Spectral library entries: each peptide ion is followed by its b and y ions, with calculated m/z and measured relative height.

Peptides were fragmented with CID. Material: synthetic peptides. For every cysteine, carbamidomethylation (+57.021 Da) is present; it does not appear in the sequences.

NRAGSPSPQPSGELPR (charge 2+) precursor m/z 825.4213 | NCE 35
271.151 | 9 [b2]
272.172 | 13 [y2]
342.188 | 3 [b3]
385.256 | 46 [y3]
399.210 | 4 [b4]
486.242 | 11 [b5]
490.762 | 7 [y9++]
496.749 | 2 [b10++]
514.298 | 3 [y4]
534.278 | 2 [y10++]
540.265 | 1 [b11++]
571.320 | 9 [y5]
582.804 | 5 [y11++]
583.295 | 2 [b6]
626.320 | 2 [y12++]
633.297 | 8 [b13++]
654.831 | 2 [y13++]
658.352 | 4 [y6]
670.327 | 19 [b7]
689.839 | 3 [b14++]
738.365 | 9 [b15++]
755.405 | 71 [y7]
767.379 | 5 [b8]
768.400 | 14 [y15++]
883.463 | 4 [y8]
895.438 | 53 [b9]
980.516 | 58 [y9]
992.491 | 2 [b10]
1067.548 | 12 [y10]
1079.523 | 6 [b11]
1136.544 | 8 [b12]
1164.601 | 91 [y11]
1251.633 | 13 [y12]
1265.587 | 100 [b13]
1308.654 | 22 [y13]
1378.671 | 47 [b14]
1379.691 | 63 [y14]
1475.724 | 10 [b15]

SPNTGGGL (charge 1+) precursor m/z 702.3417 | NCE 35
246.145 | 3 [y3]
299.135 | 16 [b3]
303.166 | 17 [y4]
400.183 | 76 [b4]
404.214 | 70 [y5]
457.204 | 59 [b5]
514.226 | 47 [b6]
518.257 | 100 [y6]
571.247 | 49 [b7]
615.310 | 34 [y7]

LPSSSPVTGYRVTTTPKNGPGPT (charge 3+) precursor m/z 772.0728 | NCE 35
298.176 | 2 [b3]
371.193 | 2 [y4]
384.206 | 1 [y8++]
385.208 | 1 [b4]
428.214 | 2 [y5]
472.240 | 4 [b5]
542.257 | 2 [y6]
573.301 | 2 [b11++]
622.835 | 2 [b12++]
663.362 | 4 [y13++]
668.361 | 1 [b7]
670.352 | 2 [y7]
673.359 | 2 [b13++]
723.883 | 2 [b14++]
744.894 | 5 [y14++]
823.928 | 14 [y16++]
826.430 | 1 [b9]
868.452 | 2 [y9]
873.463 | 3 [y17++]
886.981 | 2 [b17++]
921.989 | 100 [y18++]
944.002 | 1 [b18++]
965.505 | 24 [y19++]
969.500 | 3 [y10]
972.513 | 2 [b19++]
1009.021 | 26 [y20++]
1049.550 | 3 [b21++]
1052.537 | 67 [y21++]
1070.548 | 2 [y11]
1101.063 | 11 [y22++]

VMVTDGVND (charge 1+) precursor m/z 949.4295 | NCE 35
330.185 | 2 [b3]
404.178 | 2 [y4]
431.232 | 2 [b4]
519.205 | 8 [y5]
546.259 | 18 [b5]
603.281 | 30 [b6]
620.252 | 28 [y6]
702.349 | 100 [b7]
719.321 | 18 [y7]
816.392 | 34 [b8]
850.361 | 1 [y8]

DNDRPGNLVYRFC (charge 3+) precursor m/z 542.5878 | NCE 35
179.048 | 4 [y1]
230.077 | 2 [b2]
323.144 | 4 [y4++]
326.117 | 3 [y2]
372.679 | 12 [y5++]
385.165 | 3 [b7++]
429.221 | 6 [y6++]
441.707 | 45 [b8++]
482.218 | 35 [y3]
486.242 | 3 [y7++]
491.241 | 97 [b9++]
501.205 | 5 [b4]
514.753 | 8 [y8++]
563.279 | 5 [y9++]
572.773 | 5 [b10++]
598.258 | 2 [b5]
641.330 | 10 [y10++]
645.281 | 100 [y4]
650.823 | 10 [b11++]
655.279 | 2 [b6]
698.843 | 19 [y11++]
724.357 | 13 [b12++]
744.350 | 29 [y5]
755.865 | 1 [y12++]
769.322 | 5 [b7]
857.434 | 3 [y6]
882.406 | 16 [b8]
981.475 | 1 [b9]

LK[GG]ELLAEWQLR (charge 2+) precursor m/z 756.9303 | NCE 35
288.203 | 7 [y2]
356.229 | 16 [b2]
416.262 | 17 [y3]
485.272 | 29 [b3]
579.319 | 2 [y9++]
598.356 | 27 [b4]
602.341 | 49 [y4]
613.332 | 1 [b9++]
669.874 | 2 [b10++]
700.388 | 21 [y10++]
711.440 | 59 [b5]
731.383 | 49 [y5]
782.477 | 25 [b6]
802.421 | 100 [y6]
911.520 | 25 [b7]
915.505 | 57 [y7]
1028.589 | 45 [y8]
1097.599 | 12 [b8]
1157.631 | 85 [y9]
1225.658 | 8 [b9]
1338.742 | 11 [b10]

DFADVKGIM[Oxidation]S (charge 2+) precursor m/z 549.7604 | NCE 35
253.085 | 25 [y2]
263.103 | 41 [b2]
276.147 | 2 [y5++]
334.140 | 20 [b3]
366.169 | 6 [y3]
367.179 | 2 [b7++]
383.194 | 3 [y7++]
418.713 | 9 [y8++]
423.191 | 12 [y4]
449.167 | 31 [b4]
492.247 | 12 [y9++]
497.239 | 100 [b9++]
650.354 | 28 [y6]
676.330 | 8 [b6]
733.352 | 3 [b7]
765.381 | 48 [y7]
836.418 | 81 [y8]
846.436 | 54 [b8]
993.471 | 6 [b9]

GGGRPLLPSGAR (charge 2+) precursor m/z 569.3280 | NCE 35
172.072 | 2 [b3]
175.119 | 4 [y1]
328.173 | 28 [b4]
405.745 | 3 [y8++]
425.226 | 1 [b5]
446.754 | 2 [b10++]
482.272 | 3 [b11++]
483.796 | 1 [y9++]
487.262 | 29 [y5]
512.307 | 3 [y10++]
538.310 | 7 [b6]
540.817 | 3 [y11++]
600.346 | 8 [y6]
651.394 | 28 [b7]
713.430 | 3 [y7]
748.446 | 1 [b8]
810.483 | 100 [y8]
835.478 | 4 [b9]
892.500 | 4 [b10]
963.537 | 16 [b11]

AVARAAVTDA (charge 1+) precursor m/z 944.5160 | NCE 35
398.251 | 2 [b4]
639.394 | 2 [b7]
740.441 | 2 [b8]
855.468 | 100 [b9]
873.479 | 21 [y9]

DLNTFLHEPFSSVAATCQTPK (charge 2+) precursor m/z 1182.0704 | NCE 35
444.209 | 2 [b4]
473.272 | 2 [y4]
575.282 | 2 [y11++]
591.277 | 4 [b5]
633.302 | 7 [y5]
651.312 | 1 [b11++]
704.361 | 8 [b6]
734.350 | 7 [y6]
744.362 | 2 [b13++]
761.864 | 1 [y14++]
805.387 | 12 [y7]
815.399 | 3 [b15++]
841.420 | 30 [b7]
865.923 | 2 [b16++]
876.424 | 13 [y8]
970.463 | 100 [b8]
975.493 | 5 [y9]
1010.993 | 3 [y18++]
1062.525 | 10 [y10]
1067.516 | 3 [b9]
1149.557 | 7 [y11]
1214.584 | 6 [b10]
1296.625 | 2 [y12]
1301.616 | 4 [b11]
1388.648 | 2 [b12]
1393.678 | 89 [y13]
1487.717 | 9 [b13]
1522.721 | 24 [y14]
1558.754 | 8 [b14]
1629.791 | 9 [b15]
1659.780 | 23 [y15]
1730.838 | 5 [b16]
1772.864 | 4 [y16]

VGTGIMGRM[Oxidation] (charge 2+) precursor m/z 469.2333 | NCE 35
157.097 | 4 [b2]
166.053 | 18 [y1]
255.612 | 1 [y4++]
258.145 | 9 [b3]
312.154 | 3 [y5++]
315.166 | 6 [b4]
322.154 | 4 [y2]
340.665 | 2 [y6++]
379.176 | 53 [y3]
386.710 | 4 [b8++]
391.188 | 51 [y7++]
419.699 | 14 [y8++]
428.250 | 41 [b5]
510.216 | 100 [y4]
559.291 | 18 [b6]
616.312 | 2 [b7]
623.300 | 18 [y5]
680.322 | 27 [y6]
772.413 | 23 [b8]
781.370 | 9 [y7]
838.391 | 8 [y8]